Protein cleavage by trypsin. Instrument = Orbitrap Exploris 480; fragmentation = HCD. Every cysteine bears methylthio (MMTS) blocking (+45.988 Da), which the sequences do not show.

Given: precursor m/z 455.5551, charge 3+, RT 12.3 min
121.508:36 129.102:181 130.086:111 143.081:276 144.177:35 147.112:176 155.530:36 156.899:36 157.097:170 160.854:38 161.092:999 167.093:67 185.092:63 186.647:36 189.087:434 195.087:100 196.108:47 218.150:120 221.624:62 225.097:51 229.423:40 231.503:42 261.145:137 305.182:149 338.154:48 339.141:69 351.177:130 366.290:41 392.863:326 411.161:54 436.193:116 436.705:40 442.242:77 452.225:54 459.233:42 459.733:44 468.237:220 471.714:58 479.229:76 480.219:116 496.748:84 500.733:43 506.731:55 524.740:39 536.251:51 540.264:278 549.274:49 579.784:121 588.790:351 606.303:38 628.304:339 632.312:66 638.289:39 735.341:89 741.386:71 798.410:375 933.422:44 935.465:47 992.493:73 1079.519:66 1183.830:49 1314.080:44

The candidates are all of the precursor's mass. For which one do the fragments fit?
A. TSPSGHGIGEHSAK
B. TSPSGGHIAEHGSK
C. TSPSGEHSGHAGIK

Option A, TSPSGHGIGEHSAK. Ion matches (b and y): 17 for A, 12 for B and 10 for C.

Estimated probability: 0.99
Explained peaks:
y1-H2O+	129.102
y1-NH3+	130.086
y1+	147.112
internal SP-CO	157.097
a2+	161.092
internal GH-CO	167.093
internal SP	185.092
b2+	189.087
internal GH	195.087
y2+	218.150
y4++	221.624
internal HS	225.097
y3+	305.182
internal SGHG	339.141
y12+++	392.863
internal GEHS	411.161
internal PSGHG	436.193
y4+	442.242
y9-H2O++	459.233
y9-H2O++ M+1	459.733
y9++	468.237
y10++	496.748
y11++	540.264
internal PSGHGI	549.274
y12-H2O++	579.784
y12++	588.790
y6+	628.304
y13++	632.312
y7+	741.386
y8+	798.410
y9+	935.465
y10+	992.493
y11+	1079.519